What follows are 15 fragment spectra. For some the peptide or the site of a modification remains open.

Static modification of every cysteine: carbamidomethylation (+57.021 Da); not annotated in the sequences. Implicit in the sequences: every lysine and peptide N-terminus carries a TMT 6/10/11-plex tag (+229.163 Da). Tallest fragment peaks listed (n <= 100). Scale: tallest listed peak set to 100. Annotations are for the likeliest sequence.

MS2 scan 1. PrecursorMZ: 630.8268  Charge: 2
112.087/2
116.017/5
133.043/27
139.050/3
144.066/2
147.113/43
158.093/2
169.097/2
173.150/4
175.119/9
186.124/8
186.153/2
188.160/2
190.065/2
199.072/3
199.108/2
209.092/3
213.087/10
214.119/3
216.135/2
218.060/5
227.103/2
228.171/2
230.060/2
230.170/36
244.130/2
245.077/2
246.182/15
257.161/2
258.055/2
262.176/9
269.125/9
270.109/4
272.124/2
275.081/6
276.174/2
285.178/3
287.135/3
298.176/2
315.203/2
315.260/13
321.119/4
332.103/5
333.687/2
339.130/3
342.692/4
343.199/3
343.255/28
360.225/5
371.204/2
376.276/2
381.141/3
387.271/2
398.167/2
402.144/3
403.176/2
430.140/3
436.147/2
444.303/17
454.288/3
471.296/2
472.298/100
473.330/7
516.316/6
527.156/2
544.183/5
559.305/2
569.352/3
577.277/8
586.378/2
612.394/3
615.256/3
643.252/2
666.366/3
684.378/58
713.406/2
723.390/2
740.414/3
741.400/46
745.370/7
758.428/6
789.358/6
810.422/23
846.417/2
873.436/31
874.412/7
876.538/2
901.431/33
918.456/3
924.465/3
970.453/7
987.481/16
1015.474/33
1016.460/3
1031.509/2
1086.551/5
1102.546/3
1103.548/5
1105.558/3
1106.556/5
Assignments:
y(1)+ +R: 175.119
y(4)+ +CLE: 577.277
y(6)+ +PD: 789.358
b(1)+ +I: 343.255
b(2)+ +E: 472.298
b(3)+ +P: 569.352
b(4)+ +D: 684.378
y(1)-NH3+: 158.093
y(2)-NH3+: 287.135
b(2)-H2O+: 454.288
b(4)-H2O+: 666.366
a(1)+: 315.260
a(2)+: 444.303
R-NH3 immonium: 112.087
C(cam) immonium: 133.043
tag ion: 230.170
Possible peptides: {"IEPDCLER": "35%"}

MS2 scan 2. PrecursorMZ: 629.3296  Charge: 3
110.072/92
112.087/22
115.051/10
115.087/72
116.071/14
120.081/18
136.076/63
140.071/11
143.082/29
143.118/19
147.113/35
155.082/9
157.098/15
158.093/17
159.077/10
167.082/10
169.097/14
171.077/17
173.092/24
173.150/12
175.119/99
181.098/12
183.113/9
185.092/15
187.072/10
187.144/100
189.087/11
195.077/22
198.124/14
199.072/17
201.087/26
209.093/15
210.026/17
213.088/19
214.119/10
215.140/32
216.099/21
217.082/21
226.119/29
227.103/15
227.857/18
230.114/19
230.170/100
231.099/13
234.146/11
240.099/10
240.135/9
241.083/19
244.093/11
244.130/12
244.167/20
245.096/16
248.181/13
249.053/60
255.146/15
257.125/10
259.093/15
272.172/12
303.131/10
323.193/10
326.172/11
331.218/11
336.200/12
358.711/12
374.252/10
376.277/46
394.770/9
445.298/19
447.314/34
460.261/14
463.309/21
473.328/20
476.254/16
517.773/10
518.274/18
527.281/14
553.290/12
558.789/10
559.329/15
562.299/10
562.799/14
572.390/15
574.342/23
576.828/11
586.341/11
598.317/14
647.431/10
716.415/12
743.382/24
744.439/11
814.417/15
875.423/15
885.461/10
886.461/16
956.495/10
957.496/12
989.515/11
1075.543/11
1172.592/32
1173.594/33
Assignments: no assignments
Possible peptides: unidentified

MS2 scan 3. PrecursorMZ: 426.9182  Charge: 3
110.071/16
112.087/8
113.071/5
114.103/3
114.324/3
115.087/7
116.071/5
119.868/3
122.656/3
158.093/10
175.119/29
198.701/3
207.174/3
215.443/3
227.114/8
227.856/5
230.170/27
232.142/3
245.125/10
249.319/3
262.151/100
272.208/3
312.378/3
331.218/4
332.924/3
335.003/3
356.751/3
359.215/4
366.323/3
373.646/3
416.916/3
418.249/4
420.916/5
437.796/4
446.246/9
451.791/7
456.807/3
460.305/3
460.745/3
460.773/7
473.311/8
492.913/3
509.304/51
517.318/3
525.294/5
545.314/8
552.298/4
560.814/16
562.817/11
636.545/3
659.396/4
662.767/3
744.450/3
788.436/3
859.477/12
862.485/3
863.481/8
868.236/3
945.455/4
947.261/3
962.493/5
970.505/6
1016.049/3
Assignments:
y(1)+ +R: 175.119
y(2)+ +S: 262.151
y(6)++: 460.773
b(1)+ +E: 359.215
b(2)+ +S: 446.246
b(3)+ +V: 545.314
b(4)++ +K: 451.791
b(5)++ +D: 509.304
y(1)-NH3+: 158.093
y(2)-NH3+: 245.125
a(1)+: 331.218
a(2)+: 418.249
a(3)+: 517.318
precursor-H2O+++: 420.916
int(SVKD): 659.396
R-NH3 immonium: 112.087
tag ion: 230.170
Possible peptides: {"ESVKDSR": "85%"}
Share of listed intensity explained: 57%; Order not shown by the fragments: none

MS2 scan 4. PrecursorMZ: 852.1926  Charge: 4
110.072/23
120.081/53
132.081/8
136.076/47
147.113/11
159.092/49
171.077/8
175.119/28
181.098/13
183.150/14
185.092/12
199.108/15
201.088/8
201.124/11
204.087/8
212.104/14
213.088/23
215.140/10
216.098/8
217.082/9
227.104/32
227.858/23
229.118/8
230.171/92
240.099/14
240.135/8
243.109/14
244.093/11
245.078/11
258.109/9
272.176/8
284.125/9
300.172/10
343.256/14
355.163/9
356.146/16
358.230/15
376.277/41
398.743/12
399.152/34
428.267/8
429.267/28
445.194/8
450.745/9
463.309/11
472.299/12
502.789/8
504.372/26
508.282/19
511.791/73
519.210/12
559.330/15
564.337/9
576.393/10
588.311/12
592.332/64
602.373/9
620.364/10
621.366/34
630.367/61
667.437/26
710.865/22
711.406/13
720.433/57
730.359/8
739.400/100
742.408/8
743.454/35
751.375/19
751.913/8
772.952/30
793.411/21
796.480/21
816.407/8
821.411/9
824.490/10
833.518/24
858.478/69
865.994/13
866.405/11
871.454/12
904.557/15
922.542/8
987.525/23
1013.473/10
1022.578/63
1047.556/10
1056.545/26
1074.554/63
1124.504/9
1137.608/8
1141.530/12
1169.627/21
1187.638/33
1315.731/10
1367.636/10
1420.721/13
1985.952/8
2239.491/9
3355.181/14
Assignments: no assignments
Possible peptides: none found

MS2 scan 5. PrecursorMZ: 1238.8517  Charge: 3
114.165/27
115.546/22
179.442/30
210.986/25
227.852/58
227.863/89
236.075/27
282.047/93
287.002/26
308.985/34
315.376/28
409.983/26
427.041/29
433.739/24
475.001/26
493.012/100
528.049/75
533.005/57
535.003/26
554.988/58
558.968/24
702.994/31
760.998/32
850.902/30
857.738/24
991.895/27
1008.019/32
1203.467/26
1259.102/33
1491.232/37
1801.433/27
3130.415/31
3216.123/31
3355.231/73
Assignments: no assignments
Possible peptides: no peptide assigned

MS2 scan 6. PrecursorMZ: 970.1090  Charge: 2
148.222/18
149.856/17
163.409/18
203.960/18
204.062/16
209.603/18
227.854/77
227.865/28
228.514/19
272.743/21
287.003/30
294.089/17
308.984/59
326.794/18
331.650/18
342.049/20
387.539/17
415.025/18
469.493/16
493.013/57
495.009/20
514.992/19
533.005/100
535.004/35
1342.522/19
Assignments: no assignments
Possible peptides: none found

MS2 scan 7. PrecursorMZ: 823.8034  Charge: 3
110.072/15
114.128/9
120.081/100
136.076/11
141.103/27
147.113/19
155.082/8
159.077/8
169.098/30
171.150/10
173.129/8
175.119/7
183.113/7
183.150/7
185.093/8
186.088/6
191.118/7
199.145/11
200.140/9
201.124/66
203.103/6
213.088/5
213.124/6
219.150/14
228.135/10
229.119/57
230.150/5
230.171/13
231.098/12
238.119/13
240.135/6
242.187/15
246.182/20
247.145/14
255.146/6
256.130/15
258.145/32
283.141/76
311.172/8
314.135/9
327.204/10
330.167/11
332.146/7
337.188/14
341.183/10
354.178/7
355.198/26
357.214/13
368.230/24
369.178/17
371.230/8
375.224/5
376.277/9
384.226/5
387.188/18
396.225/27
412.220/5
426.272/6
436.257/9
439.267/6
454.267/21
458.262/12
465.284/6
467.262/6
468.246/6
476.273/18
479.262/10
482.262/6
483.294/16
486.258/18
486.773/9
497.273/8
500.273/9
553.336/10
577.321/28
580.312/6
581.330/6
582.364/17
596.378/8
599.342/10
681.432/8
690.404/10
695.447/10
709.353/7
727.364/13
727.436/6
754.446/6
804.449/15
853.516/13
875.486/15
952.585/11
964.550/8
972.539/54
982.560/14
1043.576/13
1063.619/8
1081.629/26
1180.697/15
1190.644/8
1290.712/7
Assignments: no assignments
Possible peptides: no confident match

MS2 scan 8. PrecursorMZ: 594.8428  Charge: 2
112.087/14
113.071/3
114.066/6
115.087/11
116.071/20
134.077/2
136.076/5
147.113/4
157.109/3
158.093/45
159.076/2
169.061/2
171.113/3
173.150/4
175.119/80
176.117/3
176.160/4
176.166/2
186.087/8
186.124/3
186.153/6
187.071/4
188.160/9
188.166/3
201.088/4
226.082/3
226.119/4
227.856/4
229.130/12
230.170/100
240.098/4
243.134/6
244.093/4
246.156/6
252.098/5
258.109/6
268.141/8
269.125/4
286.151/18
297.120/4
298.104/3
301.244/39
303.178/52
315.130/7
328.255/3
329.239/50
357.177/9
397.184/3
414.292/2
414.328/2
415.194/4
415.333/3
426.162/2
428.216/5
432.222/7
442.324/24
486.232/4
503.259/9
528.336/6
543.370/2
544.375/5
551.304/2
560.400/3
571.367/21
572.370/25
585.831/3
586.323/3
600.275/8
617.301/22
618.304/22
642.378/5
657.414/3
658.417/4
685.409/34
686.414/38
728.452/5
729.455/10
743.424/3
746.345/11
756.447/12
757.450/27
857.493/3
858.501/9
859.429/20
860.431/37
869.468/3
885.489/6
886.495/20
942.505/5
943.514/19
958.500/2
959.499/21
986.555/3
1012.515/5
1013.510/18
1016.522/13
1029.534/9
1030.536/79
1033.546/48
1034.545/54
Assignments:
y(1)+ +R: 175.119
y(2)+ +A: 246.156
y(3)+ +G: 303.178
y(4)+ +E: 432.222
y(5)+ +A: 503.259
b(6)+: 886.495
b(7)+ +G: 943.514
y(1)-H2O+: 157.109
y(1)-NH3+: 158.093
y(2)-NH3+: 229.130
y(3)-NH3+: 286.151
y(4)-NH3+: 415.194
y(5)-NH3+: 486.232
b(6)-NH3+: 869.468
precursor-H2O++: 585.831
precursor-NH3++: 586.323
int(AEG-H2O): 240.098
int(AEG): 258.109
R-NH3 immonium: 112.087
tag ion: 230.170
Possible peptides: {"GRRSAEGAR": "70%"}

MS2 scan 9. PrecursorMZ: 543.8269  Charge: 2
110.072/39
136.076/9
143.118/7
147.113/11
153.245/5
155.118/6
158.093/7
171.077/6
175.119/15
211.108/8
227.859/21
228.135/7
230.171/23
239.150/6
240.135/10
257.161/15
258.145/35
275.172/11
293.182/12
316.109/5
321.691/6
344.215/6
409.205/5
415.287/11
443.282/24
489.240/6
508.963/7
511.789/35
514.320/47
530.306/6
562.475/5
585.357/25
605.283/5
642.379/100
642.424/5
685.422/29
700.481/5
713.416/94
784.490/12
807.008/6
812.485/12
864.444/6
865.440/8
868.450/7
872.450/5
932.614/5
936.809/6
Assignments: no assignments
Possible peptides: no peptide assigned

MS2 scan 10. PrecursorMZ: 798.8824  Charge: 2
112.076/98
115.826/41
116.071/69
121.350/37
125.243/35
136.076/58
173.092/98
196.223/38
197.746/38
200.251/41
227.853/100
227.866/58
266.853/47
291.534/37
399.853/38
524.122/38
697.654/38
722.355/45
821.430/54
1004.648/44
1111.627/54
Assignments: no assignments
Possible peptides: unknown

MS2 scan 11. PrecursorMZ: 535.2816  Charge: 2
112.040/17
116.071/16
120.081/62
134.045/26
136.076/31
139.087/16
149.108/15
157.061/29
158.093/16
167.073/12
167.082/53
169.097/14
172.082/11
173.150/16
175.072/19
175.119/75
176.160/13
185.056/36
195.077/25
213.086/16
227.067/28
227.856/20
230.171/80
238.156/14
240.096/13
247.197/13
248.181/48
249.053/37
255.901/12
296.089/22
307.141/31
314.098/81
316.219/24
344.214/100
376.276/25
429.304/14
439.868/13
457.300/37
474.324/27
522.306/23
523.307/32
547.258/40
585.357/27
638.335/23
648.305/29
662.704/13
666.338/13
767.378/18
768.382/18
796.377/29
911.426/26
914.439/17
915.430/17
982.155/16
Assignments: no assignments
Possible peptides: none found

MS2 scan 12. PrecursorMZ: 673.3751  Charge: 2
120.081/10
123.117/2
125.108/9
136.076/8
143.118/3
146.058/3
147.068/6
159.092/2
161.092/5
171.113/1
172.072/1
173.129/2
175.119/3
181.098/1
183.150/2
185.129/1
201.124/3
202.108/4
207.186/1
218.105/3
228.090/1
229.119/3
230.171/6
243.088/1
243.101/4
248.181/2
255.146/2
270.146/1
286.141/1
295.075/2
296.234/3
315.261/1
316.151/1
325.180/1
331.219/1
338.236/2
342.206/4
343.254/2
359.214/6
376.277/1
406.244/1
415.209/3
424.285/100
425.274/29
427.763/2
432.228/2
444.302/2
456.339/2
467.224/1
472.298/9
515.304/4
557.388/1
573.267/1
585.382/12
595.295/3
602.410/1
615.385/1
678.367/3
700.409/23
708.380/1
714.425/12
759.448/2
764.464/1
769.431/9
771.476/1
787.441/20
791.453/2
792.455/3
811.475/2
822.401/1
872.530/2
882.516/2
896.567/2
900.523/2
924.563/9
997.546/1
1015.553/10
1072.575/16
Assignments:
y(2)+ +AA: 161.092
b(1)+ +E: 359.214
b(2)+ +L: 472.298
b(3)+ +L: 585.382
b(4)+ +D: 700.409
b(5)+ +S: 787.441
b(6)+ +L: 900.523
b(7)+ +D: 1015.553
b(8)+ +G: 1072.575
b(5)-H2O+: 769.431
b(6)-H2O+: 882.516
b(7)-H2O+: 997.546
a(1)+: 331.219
a(2)+: 444.302
a(3)+: 557.388
a(5)+: 759.448
a(6)+: 872.530
int(LDG): 286.141
int(LDS): 316.151
tag ion: 230.171
Possible peptides: {"ELLDSLDGIAA": "99%"}
Share of listed intensity explained: 32%; From protein: Protein male-specific lethal-3 (msl-3, P50536); Order not shown by the fragments: none

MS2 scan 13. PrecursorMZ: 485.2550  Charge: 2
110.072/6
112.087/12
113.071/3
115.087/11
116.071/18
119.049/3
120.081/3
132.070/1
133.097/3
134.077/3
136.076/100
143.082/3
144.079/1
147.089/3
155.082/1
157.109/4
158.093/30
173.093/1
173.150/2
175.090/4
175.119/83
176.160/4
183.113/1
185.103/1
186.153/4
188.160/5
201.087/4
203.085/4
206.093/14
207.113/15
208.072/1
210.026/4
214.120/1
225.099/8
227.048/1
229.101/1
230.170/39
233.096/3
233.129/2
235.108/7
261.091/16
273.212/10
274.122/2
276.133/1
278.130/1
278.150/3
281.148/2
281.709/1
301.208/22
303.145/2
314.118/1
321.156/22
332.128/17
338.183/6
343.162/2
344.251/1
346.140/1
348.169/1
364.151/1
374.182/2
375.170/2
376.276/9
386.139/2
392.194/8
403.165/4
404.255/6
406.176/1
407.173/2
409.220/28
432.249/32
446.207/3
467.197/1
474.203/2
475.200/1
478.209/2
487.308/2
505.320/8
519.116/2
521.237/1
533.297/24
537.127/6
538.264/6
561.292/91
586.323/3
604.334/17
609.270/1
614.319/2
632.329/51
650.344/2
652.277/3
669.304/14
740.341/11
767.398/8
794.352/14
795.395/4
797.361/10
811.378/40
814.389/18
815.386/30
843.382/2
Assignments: no assignments
Possible peptides: unassigned

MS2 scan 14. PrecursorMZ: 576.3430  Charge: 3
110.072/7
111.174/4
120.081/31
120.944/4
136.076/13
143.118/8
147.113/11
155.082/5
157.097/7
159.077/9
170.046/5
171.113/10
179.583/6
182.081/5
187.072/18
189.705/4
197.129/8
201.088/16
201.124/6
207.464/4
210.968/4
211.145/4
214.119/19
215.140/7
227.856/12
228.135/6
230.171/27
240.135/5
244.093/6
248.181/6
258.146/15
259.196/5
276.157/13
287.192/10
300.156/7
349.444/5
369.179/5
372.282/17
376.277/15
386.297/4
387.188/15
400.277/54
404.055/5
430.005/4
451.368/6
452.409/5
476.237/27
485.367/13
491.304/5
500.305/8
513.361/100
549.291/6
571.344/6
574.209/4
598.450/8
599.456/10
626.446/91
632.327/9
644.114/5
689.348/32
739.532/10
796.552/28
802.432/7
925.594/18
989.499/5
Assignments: no assignments
Possible peptides: none found

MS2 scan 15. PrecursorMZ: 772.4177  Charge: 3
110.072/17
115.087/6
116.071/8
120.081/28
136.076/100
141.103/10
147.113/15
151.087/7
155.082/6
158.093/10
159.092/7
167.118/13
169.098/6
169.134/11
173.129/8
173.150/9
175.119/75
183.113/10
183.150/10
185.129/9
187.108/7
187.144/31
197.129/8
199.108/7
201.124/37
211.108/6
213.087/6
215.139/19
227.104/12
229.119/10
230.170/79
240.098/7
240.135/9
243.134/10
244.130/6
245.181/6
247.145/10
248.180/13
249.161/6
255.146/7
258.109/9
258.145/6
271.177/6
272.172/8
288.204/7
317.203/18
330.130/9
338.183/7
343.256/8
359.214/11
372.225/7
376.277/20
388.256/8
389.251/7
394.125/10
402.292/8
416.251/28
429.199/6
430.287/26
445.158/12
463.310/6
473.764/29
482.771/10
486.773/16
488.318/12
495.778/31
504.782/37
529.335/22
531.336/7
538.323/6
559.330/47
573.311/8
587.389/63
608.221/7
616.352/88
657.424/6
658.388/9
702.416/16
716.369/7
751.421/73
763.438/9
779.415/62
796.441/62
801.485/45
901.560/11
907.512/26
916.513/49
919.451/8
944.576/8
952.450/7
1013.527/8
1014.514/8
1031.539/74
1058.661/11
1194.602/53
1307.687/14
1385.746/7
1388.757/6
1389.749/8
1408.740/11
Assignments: no assignments
Possible peptides: no peptide assigned

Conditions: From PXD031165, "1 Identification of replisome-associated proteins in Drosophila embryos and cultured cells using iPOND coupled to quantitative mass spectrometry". Species of origin: Drosophila melanogaster. The sample: extract: iPOND streptavidin pull-down of EdU-labelled nascent chromatin; multiplexed conditions: EdU pulse and thymidine chase replicates. enzyme=trypsin. Fragmentation was carried out by HCD.